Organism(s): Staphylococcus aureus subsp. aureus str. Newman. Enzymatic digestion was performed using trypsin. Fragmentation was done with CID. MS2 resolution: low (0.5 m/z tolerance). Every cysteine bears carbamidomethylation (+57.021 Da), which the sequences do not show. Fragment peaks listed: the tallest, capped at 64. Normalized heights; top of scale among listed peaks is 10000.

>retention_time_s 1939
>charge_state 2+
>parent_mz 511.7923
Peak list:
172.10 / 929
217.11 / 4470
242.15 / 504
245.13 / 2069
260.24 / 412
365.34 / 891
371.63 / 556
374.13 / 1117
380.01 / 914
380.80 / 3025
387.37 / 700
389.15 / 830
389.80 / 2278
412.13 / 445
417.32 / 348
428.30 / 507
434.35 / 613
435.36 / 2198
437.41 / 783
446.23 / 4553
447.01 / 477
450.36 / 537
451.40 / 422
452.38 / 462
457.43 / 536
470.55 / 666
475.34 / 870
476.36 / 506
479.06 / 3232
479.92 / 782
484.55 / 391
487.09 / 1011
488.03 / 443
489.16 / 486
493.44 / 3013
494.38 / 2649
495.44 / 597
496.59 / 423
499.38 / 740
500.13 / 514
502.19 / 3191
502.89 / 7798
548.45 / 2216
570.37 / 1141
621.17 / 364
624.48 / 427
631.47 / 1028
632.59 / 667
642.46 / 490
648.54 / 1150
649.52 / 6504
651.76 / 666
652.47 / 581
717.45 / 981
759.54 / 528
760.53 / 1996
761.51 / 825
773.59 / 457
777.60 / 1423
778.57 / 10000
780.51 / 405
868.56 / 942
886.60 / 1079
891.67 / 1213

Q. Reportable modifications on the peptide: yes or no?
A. Yes, record a heavy SILAC label on R7 and a heavy SILAC label on K8.

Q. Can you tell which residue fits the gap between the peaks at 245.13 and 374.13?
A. Between the peaks lies a gap of 129.00, matching glutamate (E), for which the residue mass is 129.04.

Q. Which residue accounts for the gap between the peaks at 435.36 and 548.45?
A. The residue mass of leucine or isoleucine (L/I) is 113.08, which matches the gap of 113.09.

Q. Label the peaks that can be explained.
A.
- y3 +NR[+10.0083]K[+8.0142], 435.36
- y4 +L, 548.45
- y5 +T, 649.52
- y6 +E, 778.57
- y6(2+), 389.80
- y7 +L, 891.67
- y7(2+), 446.23
- b2 +ML, 245.13
- b3 +E, 374.13
- b4 +T, 475.34
- b7 +LNR[+10.0083], 868.56
- y3-18, 417.32
- y5-18, 631.47
- y6-18, 760.53
- b5-18, 570.37
- a2, 217.11
- precursor-18(2+), 502.89

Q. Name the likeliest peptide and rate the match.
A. MLETLNR[+10.0083]K[+8.0142]
Posterior probability: 99%
Alternatives: none

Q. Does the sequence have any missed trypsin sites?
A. None were missed.